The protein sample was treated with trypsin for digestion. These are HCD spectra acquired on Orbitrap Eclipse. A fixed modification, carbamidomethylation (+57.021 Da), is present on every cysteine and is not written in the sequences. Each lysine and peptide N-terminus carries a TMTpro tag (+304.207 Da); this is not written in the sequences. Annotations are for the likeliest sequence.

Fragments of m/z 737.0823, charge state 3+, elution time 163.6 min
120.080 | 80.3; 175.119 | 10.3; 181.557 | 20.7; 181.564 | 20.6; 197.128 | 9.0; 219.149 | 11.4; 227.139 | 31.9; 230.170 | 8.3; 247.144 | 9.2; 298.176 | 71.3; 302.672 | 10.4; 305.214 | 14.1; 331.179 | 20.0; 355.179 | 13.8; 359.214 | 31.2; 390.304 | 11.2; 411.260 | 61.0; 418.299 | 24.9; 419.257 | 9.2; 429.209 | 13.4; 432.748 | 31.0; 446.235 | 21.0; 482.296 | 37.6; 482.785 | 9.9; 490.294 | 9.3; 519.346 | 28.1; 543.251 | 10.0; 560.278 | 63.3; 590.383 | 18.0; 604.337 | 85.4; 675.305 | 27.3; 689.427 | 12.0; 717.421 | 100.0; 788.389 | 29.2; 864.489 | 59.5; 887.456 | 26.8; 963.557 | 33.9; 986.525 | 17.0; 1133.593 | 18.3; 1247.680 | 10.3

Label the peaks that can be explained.
175.12 (y1 +R) | 446.24 (y4 +PSS) | 560.28 (y5 +N) | 675.31 (y6 +D) | 788.39 (y7 +L) | 887.46 (y8 +V) | 986.53 (y9 +V) | 1133.59 (y10 +F) | 419.26 (b1 +N) | 490.29 (b2 +A) | 604.34 (b3 +N) | 717.42 (b4 +I) | 864.49 (b5 +F) | 963.56 (b6 +V) | 429.21 (y4-NH3) | 543.25 (y5-NH3) | 689.43 (a4) | 219.15 (int. FV-CO) | 247.14 (int. FV) | 120.08 (imm F) | 305.21 (tag ion)

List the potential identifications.
1. NANIFVIFVVLDNPSSR, 0.99

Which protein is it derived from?
Midasin (MDN1, Q9NU22), residues 5518 to 5534.

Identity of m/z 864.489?
At m/z 864.489: b5, corresponding to the first 5 residues (NANIF), charge 1+.

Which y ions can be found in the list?
y1, y4, y5, y6, y7, y8, y9 and y10.